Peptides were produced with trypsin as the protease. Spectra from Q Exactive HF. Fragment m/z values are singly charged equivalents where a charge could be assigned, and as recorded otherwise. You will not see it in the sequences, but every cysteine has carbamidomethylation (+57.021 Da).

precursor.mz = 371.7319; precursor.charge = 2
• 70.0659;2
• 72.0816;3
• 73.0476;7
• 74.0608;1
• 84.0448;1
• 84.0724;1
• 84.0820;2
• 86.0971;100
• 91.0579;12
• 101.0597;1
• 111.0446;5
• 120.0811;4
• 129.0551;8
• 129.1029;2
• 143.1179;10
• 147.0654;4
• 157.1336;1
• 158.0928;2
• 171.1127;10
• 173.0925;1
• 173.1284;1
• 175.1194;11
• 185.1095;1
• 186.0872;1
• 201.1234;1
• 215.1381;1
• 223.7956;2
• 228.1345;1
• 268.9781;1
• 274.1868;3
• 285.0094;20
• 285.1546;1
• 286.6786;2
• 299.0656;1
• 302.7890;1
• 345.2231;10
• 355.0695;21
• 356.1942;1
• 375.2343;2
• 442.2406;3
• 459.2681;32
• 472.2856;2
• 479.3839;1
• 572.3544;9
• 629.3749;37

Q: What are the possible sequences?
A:
- LGINAVR - 99%

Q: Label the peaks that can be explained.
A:
- 72.0816: immonium V
- 86.0971: immonium L/I
- 143.1179: a2
- 158.0928: y1-NH3
- 171.1127: b2
- 175.1194: y1
- 186.0872: internal-NA
- 228.1345: internal-IN
- 274.1868: y2
- 285.1546: internal-GIN
- 286.6786: y5++
- 345.2231: y3
- 356.1942: internal-GINA
- 442.2406: y4-NH3
- 459.2681: y4
- 572.3544: y5
- 629.3749: y6

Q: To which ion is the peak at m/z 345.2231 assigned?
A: Ion y3 is the peak at m/z 345.2231: the last 3 residues (AVR), charge 1+.

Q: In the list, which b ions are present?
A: b2.

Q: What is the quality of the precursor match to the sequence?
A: Calc. m/z 371.7321, error -0.6 ppm.